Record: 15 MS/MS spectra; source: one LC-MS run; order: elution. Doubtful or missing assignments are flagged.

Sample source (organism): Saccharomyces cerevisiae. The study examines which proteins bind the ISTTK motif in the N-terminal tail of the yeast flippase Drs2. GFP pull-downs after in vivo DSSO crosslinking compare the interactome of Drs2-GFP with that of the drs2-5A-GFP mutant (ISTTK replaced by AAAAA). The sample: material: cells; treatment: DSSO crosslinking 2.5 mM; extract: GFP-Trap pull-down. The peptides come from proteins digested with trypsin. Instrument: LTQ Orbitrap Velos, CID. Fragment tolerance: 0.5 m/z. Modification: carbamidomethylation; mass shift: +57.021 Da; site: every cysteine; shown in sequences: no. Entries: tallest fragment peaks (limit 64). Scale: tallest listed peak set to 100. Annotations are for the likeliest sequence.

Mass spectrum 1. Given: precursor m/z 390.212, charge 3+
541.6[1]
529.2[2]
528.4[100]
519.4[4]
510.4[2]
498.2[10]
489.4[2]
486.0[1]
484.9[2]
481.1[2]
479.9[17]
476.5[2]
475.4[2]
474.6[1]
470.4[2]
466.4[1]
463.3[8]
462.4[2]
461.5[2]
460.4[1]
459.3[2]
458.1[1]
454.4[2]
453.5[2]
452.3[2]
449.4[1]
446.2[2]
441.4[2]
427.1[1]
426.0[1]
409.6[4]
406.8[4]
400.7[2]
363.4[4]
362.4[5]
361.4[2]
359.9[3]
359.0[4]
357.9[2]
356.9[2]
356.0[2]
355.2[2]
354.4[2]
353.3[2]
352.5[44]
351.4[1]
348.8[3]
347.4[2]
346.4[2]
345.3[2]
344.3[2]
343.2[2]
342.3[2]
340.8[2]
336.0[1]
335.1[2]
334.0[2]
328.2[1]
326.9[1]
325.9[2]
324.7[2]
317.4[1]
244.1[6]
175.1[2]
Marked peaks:
- 244.1: y2 +PK
- 479.9: y9^2+
- 528.4: y10^2+ +P
- 352.5: y10^3+
- 463.3: b9^2+
Candidate sequences: {"IPGSTPKDEPK": "95%"}
Chemical formula: C51H85N13O18
Order not fixed by the main ion series: G3-E9, P10-K11

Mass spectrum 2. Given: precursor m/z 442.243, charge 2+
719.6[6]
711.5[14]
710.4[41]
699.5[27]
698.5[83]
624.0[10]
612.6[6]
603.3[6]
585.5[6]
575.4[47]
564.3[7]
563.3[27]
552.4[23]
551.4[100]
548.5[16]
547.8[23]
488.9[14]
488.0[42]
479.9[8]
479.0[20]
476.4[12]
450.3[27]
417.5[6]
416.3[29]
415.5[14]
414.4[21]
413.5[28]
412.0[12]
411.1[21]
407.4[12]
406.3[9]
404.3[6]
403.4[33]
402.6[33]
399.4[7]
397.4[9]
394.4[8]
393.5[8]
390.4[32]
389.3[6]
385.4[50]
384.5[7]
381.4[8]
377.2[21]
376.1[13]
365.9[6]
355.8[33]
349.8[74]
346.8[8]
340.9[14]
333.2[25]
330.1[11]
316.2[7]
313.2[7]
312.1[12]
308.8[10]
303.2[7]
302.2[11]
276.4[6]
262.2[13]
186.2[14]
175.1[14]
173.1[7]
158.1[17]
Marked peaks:
- 175.1: y1 +R
- 450.3: y3 +FK
- 551.4: y4 +T
- 276.4: y4^2+
- 698.5: y5 +F
- 349.8: y5^2+
- 385.4: y6^2+ +A
- 186.2: b2 +NA
- 333.2: b3 +F
- 316.2: b3-NH3
- 416.3: b4-H2O
- 563.3: b5-H2O
- 158.1: a2 or y1-NH3
- 417.5: b4-H2O isotope
- 552.4: y4 isotope
- 699.5: y5 isotope
Candidate sequences: {"NAFTFKR": "99%"}
Chemical formula: C41H62N12O10
Order not fixed by the main ion series: F5-K6

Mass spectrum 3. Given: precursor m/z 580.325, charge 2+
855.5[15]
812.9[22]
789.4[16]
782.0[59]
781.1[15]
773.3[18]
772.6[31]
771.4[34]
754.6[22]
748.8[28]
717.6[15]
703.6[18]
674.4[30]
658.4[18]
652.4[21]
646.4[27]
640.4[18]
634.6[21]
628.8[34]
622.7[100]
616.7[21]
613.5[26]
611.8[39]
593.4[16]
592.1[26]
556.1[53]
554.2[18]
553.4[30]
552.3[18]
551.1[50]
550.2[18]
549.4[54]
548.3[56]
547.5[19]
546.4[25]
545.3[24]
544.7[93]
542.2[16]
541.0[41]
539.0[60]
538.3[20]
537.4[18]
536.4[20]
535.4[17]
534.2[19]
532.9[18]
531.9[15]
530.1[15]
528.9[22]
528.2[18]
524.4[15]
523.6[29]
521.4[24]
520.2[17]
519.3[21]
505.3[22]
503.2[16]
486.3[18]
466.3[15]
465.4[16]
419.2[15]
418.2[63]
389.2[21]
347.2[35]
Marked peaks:
- 389.2: y3 +LTR
- 674.4: y6 +VGE
- 789.4: y7 +D
- 486.3: b4
- 771.4: b7 +VGE
Candidate sequences: {"TLRDVGELTR": "90%"}
Chemical formula: C48H86N16O17
Order not fixed by the main ion series: T1-R3, V5-E7, L8-R10

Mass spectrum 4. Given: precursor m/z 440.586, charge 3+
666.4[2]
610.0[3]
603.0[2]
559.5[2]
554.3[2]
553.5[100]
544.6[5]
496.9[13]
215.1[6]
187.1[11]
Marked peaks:
- 496.9: y8^2+
- 553.5: y9^2+ +L
- 610.0: y10^2+ +L
- 215.1: b2 +TL
- 544.6: y9-H2O^2+
- 187.1: a2
Candidate sequences: {"TLLTNVNNFRK": "90%"}
Chemical formula: C58H98N18O17
Order not fixed by the main ion series: T4-K11

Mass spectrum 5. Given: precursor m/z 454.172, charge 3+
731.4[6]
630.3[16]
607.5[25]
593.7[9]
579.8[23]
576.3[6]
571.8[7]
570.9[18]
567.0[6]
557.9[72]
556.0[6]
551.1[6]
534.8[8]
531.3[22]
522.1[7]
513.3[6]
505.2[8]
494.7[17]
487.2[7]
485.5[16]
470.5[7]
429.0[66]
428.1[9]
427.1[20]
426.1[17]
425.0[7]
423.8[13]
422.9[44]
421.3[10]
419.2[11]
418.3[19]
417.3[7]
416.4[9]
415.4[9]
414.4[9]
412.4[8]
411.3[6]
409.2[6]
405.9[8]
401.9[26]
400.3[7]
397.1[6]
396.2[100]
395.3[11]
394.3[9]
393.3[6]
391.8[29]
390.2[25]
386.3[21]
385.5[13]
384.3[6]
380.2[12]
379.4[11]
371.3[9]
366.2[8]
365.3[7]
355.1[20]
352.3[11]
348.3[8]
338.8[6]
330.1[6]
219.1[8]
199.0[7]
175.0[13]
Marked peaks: no ion series assigned
Candidate sequences: unknown

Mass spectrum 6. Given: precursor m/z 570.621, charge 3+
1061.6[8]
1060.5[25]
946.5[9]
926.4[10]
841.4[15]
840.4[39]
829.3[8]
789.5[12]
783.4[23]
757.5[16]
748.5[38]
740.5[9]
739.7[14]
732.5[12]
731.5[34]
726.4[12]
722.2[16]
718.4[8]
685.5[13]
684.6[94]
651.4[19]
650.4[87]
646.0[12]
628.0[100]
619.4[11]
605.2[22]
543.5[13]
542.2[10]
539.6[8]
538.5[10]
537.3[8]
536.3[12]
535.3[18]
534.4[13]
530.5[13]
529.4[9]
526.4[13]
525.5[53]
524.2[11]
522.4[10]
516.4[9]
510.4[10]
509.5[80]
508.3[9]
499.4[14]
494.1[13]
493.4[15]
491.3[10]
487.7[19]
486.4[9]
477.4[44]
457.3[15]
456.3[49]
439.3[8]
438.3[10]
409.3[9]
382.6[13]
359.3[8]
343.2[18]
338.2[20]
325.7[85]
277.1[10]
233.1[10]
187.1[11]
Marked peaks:
- 359.3: y3 +PSR
- 650.4: y6 +PPP
- 325.7: y6^2+
- 684.6: y12^2+
- 748.5: y13^2+ +Q
- 343.2: b3 +TLQ
- 783.4: b7
- 946.5: b8 +Y
- 1060.5: b9 +N
- 187.1: a2
- 277.1: y5^2+ or b5^2+
- 438.3: b4-H2O or y4-H2O
- 456.3: y4 or b4
- 535.3: b5-H2O or y5-H2O
- 628.0: y11^2+ or b11^2+
- 651.4: y6 isotope
- 1061.6: b9 isotope
Candidate sequences: {"TLQLPDDYNPPPPSR": "99%"}
Chemical formula: C76H116N20O25
Order not fixed by the main ion series: T1-L2, L4-D7, P13-R15

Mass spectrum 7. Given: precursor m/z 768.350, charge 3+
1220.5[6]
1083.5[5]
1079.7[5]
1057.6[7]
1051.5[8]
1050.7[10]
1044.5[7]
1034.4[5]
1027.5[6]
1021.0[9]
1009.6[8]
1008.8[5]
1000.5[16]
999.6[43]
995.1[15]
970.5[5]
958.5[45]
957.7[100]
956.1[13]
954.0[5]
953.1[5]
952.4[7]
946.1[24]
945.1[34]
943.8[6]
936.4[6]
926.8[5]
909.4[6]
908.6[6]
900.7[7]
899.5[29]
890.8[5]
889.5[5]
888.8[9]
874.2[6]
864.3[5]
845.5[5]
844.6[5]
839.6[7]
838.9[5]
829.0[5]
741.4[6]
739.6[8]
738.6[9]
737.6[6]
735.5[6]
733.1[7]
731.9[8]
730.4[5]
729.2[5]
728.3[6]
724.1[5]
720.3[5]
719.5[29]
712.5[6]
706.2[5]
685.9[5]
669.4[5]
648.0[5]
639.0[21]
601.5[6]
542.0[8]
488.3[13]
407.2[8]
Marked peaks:
- 1057.6: y9
- 1220.5: y10 +Y
- 1021.0: y17^2+
- 1083.5: b9
- 488.3: b4-NH3 or y4-NH3
Candidate sequences: {"DFNKVNDHLYSMGYNIGCR": "90%"}
Chemical formula: C99H147N29O31S2
Order not fixed by the main ion series: D1-F2, N3-L9, S11-R19

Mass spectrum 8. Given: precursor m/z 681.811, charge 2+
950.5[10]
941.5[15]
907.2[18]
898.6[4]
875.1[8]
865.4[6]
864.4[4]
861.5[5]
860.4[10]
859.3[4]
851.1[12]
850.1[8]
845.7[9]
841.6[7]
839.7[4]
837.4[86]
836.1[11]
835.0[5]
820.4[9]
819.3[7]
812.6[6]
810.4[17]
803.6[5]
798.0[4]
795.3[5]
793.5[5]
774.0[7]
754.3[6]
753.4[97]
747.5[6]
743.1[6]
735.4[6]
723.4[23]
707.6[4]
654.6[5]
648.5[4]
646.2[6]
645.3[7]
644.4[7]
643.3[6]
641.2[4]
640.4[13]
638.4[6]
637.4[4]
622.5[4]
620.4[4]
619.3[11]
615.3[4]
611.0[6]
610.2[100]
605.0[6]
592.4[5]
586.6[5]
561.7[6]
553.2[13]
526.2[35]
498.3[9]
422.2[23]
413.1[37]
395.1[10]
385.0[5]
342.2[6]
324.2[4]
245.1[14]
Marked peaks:
- 422.2: y3 +SCR
- 553.2: y4 +M
- 610.2: y5 +G
- 723.4: y6 +I
- 837.4: y7 +N
- 950.5: y8 +I
- 342.2: b3 +(pyro)-QET
- 413.1: b4 +A
- 526.2: b5 +I
- 640.4: b6 +N
- 753.4: b7 +I
- 810.4: b8 +G
- 941.5: b9 +M
- 819.3: y7-H2O
- 820.4: y7-NH3
- 324.2: b3-H2O
- 395.1: b4-H2O
- 735.4: b7-H2O
- 498.3: a5
- 754.3: b7 isotope
Candidate sequences: {"(pyro)-QETAINIGMSCR": "99%"}
Chemical formula: C54H91N17O20S2
Order not fixed by the main ion series: Q1-T3, S10-R12

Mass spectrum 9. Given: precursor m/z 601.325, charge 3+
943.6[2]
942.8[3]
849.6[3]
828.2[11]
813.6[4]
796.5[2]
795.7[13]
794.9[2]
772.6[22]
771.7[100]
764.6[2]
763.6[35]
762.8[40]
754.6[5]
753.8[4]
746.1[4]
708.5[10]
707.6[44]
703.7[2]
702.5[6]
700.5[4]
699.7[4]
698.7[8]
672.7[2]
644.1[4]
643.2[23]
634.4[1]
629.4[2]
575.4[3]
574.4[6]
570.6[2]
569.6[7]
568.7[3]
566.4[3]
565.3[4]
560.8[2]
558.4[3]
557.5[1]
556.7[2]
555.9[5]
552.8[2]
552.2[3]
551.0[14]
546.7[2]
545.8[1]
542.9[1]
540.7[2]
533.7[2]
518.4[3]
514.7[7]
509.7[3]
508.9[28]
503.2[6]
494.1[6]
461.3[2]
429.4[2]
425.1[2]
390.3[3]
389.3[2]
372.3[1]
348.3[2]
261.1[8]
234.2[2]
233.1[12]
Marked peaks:
- 574.4: y5
- 849.6: y7 +FQ
- 494.1: y8^2+ +H
- 643.2: y11^2+ +LAN
- 707.6: y12^2+ +E
- 771.7: y13^2+ +Q
- 828.2: y14^2+ +L
- 261.1: b2 +FL
- 389.3: b3 +Q
- 518.4: b4 +E
- 698.7: y12-H2O^2+
- 508.9: y13-H2O^3+
- 233.1: a2
- 551.0: y9^2+ or b9^2+
- 575.4: y5 isotope
Candidate sequences: {"FLQELANHFQLINSK": "99%"}
Chemical formula: C83H128N22O23
Order not fixed by the main ion series: L5-N7, F9-Q10, L11-K15

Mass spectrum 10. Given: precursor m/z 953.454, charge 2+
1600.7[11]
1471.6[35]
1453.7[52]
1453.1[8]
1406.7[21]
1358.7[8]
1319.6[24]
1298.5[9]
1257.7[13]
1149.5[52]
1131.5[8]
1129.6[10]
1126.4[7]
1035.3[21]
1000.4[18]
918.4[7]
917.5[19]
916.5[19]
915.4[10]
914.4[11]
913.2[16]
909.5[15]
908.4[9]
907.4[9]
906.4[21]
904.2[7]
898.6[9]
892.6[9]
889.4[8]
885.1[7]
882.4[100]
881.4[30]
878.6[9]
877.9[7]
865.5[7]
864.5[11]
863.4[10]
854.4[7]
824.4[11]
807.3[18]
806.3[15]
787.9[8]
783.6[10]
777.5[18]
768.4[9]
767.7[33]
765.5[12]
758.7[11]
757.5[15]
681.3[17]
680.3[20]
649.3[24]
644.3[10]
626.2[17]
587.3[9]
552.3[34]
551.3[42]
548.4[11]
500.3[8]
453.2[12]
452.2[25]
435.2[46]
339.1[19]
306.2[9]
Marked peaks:
- 306.2: y2 +MR
- 435.2: y3 +E
- 548.4: y4 +I
- 649.3: y5 +T
- 777.5: y6 +Q
- 906.4: y7 +E
- 1035.3: y8 +E
- 1149.5: y9 +N
- 1319.6: y11 +GL
- 1406.7: y12 +S
- 767.7: y13^2+ +Q
- 824.4: y14^2+ +I
- 500.3: b4
- 587.3: b5 +S
- 644.3: b6 +G
- 757.5: b7 +L
- 1000.4: b9 +NE
- 1129.6: b10 +E
- 1257.7: b11 +Q
- 1358.7: b12 +T
- 1471.6: b13 +I
- 1600.7: b14 +E
- 889.4: y7-NH3
- 1131.5: y9-H2O
- 626.2: b6-H2O
- 854.4: b8-NH3
- 1453.7: b13-H2O
- 907.4: y7 isotope
Candidate sequences: {"(pyro)-QFIQSGLNEEQTIEMR": "99%"}
Chemical formula: C81H128N22O29S
Order not fixed by the main ion series: Q1-F2, M15-R16

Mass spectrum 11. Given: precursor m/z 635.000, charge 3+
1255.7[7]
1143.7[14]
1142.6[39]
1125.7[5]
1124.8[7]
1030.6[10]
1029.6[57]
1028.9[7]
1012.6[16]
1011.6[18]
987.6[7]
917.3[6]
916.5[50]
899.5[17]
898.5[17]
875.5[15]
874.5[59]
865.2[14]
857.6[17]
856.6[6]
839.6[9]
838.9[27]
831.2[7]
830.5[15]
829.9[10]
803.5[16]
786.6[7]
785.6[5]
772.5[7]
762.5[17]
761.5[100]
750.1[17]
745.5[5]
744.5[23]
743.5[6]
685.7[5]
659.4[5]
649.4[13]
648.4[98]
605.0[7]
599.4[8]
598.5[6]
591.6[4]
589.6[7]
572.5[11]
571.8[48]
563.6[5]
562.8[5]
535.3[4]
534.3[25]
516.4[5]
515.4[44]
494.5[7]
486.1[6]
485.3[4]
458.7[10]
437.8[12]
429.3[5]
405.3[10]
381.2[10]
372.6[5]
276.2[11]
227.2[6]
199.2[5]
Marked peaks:
- 276.2: y2 +TR
- 405.3: y3 +E
- 534.3: y4 +E
- 648.4: y5 +N
- 761.5: y6 +I
- 381.2: y6^2+
- 874.5: y7 +I
- 437.8: y7^2+
- 987.6: y8 +L
- 494.5: y8^2+
- 838.9: y14^2+
- 227.2: b2 +LL
- 803.5: b7
- 916.5: b8 +L
- 458.7: b8^2+
- 1029.6: b9 +L
- 515.4: b9^2+
- 1142.6: b10 +I
- 571.8: b10^2+
- 1255.7: b11 +I
- 750.1: b13^2+ +NE
- 865.2: b15^2+ +ET
- 743.5: y6-H2O
- 744.5: y6-NH3
- 857.6: y7-NH3
- 485.3: y8-H2O^2+
- 898.5: b8-H2O
- 1011.6: b9-H2O
- 199.2: a2
- 535.3: y4 isotope
- 649.4: y5 isotope
- 745.5: y6-NH3 isotope
- 762.5: y6 isotope
- 875.5: y7 isotope
- 1030.6: b9 isotope
- 1143.7: b10 isotope
Candidate sequences: {"LLSEDMNLLIINEETR": "99%"}
Chemical formula: C81H139N21O29S
Order not fixed by the main ion series: S3-N7

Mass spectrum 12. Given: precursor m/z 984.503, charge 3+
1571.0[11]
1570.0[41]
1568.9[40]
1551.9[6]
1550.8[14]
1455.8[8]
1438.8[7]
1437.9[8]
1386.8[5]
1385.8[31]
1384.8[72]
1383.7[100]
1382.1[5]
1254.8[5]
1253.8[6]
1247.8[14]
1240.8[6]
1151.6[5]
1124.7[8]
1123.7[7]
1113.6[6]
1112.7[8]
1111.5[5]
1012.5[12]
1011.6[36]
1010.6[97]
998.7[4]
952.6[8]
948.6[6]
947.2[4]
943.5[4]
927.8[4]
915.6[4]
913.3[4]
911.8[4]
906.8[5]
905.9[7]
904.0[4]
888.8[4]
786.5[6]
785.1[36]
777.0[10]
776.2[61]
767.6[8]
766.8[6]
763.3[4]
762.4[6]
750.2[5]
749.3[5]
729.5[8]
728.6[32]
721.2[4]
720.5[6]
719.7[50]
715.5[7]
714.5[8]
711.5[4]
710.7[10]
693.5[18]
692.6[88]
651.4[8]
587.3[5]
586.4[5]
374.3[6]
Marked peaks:
- 651.4: y6
- 750.2: y7 +V
- 1010.6: y9 +PY
- 1123.7: y10 +I
- 1383.7: y12 +PY
- 692.6: y12^2+
- 749.3: y13^2+ +I
- 998.7: b9
- 1111.5: b10 +I
- 1240.8: b11 +E
- 1455.8: b13 +NT
- 728.6: b13^2+
- 1568.9: b14 +I
- 785.1: b14^2+
- 719.7: b13-H2O^2+
- 1550.8: b14-H2O
- 776.2: b14-H2O^2+
- 1011.6: y9 isotope
- 1384.8: y12 isotope
- 1570.0: b14 isotope
Candidate sequences: {"ALQLTQQTNIENTIPYIPYVGMSSNR": "90%"}
Chemical formula: C129H207N35O42S
Order not fixed by the main ion series: A1-N9, N12-T13, P15-Y16, P18-Y19, G21-R26

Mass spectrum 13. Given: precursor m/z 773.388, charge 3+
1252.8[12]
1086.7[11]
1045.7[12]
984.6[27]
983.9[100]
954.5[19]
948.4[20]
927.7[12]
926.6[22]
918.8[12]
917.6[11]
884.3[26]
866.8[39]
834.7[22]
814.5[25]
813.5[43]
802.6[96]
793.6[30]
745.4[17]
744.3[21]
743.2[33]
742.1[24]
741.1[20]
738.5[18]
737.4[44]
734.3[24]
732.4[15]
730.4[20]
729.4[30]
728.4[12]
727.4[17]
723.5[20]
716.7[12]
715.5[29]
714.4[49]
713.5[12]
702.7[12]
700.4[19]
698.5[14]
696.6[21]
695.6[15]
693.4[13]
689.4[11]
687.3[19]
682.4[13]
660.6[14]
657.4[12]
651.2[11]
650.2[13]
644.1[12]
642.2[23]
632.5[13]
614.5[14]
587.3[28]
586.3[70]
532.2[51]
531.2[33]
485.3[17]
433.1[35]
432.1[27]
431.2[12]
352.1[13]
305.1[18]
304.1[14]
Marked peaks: no ion series assigned
Candidate sequences: none found

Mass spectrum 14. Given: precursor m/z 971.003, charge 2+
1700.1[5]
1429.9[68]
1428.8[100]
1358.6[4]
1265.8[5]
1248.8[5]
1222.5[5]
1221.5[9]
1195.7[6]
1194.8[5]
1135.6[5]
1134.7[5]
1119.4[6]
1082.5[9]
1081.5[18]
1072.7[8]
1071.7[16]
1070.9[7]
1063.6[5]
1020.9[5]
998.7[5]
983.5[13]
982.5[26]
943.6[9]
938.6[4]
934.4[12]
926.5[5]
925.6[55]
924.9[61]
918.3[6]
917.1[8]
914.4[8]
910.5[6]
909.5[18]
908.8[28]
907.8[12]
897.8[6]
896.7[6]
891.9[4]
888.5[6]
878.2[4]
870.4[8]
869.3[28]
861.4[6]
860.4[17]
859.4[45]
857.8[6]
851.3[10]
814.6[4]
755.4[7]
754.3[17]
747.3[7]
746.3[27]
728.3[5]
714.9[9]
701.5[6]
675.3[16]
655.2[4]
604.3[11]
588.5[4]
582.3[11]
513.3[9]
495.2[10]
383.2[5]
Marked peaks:
- 588.5: y6
- 701.5: y7 +L
- 814.6: y8 +L
- 943.6: y9 +E
- 1428.8: y13
- 714.9: y13^2+
- 513.3: b5
- 925.6: y9-H2O
- 495.2: b5-H2O
- 582.3: a6
- 1429.9: y13 isotope
Candidate sequences: {"LQDGVPDCIELLAEAGIK": "90%"}
Chemical formula: C84H141N21O29S
Order not fixed by the main ion series: L1-V5, P6-I9, A13-K18

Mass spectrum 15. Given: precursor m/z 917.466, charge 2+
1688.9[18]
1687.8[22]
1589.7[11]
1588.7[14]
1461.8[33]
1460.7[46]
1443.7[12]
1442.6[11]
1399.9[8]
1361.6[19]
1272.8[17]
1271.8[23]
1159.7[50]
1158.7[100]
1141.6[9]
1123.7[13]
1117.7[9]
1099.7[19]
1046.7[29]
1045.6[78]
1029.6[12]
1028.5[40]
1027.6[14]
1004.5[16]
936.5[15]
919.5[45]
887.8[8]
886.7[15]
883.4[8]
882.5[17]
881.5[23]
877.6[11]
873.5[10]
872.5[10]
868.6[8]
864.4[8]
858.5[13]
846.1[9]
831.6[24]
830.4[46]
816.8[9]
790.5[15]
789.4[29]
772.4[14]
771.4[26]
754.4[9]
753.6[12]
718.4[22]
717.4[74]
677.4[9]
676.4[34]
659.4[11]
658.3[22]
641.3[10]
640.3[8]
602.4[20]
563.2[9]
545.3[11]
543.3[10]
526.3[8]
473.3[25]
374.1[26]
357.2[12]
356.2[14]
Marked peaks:
- 374.1: y3 +QVK
- 473.3: y4 +V
- 602.4: y5 +E
- 717.4: y6 +D
- 830.4: y7 +I
- 1045.6: y9 +QS
- 1158.7: y10 +L
- 1271.8: y11 +I
- 1399.9: y12 +Q
- 563.2: b5
- 676.4: b6 +I
- 789.4: b7 +L
- 1004.5: b9 +QS
- 1117.7: b10 +I
- 1361.6: b12 +DE
- 1460.7: b13 +V
- 1588.7: b14 +Q
- 1687.8: b15 +V
- 356.2: y3-H2O
- 1028.5: y9-NH3
- 1141.6: y10-NH3
- 545.3: b5-H2O
- 658.3: b6-H2O
- 771.4: b7-H2O
- 1099.7: b10-H2O
- 1442.6: b13-H2O
- 1443.7: b13-NH3
- 659.4: b6-H2O isotope
- 677.4: b6 isotope
- 718.4: y6 isotope
- 790.5: b7 isotope
- 831.6: y7 isotope
- 1029.6: y9-NH3 isotope
- 1046.7: y9 isotope
- 1159.7: y10 isotope
- 1272.8: y11 isotope
- 1461.8: b13 isotope
- 1589.7: b14 isotope
- 1688.9: b15 isotope
Candidate sequences: {"DSMTQILQSIDEVQVK": "99%"}
Chemical formula: C77H132N20O29S
Order not fixed by the main ion series: D1-T4, Q8-S9